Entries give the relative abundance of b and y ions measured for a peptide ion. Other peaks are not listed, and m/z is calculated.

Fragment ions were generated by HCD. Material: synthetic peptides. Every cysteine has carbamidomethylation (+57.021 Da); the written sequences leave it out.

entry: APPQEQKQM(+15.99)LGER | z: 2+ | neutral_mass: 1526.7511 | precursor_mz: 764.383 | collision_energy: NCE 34
- [169.10,3359] b2
- [175.12,849] y1
- [266.15,289] b3
- [304.16,134] y2
- [361.18,742] y3
- [394.21,439] b4
- [439.23,82] y7++
- [474.27,483] y4
- [523.25,537] b5
- [621.30,460] y5
- [631.81,360] y10++
- [651.31,305] b6
- [680.34,4041] y11++
- [728.86,10000] y12++
- [749.36,883] y6
- [779.40,218] b7
- [877.46,687] y7
- [907.46,197] b8
- [1005.51,927] y8
- [1054.50,81] b9
- [1134.56,882] y9
- [1262.62,630] y10
- [1359.67,4104] y11

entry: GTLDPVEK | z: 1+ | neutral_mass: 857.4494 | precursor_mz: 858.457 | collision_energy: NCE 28
- [147.11,420] y1
- [276.16,1068] y2
- [387.19,895] b4
- [472.28,10000] y4
- [484.24,865] b5
- [583.31,1849] b6
- [587.30,612] y5
- [712.35,1455] b7

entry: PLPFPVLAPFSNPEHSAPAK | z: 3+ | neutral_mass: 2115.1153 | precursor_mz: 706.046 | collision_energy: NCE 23
- [147.11,226] y1
- [211.14,3449] b2
- [315.20,166] y3
- [418.72,161] y8++
- [455.27,730] b4
- [641.31,966] y12++
- [676.83,547] y13++
- [733.38,205] y14++
- [831.44,6799] y16++
- [836.43,530] y8
- [901.47,186] b17++
- [904.97,631] y17++
- [953.50,10000] y18++
- [985.51,190] b19++
- [1281.62,563] y12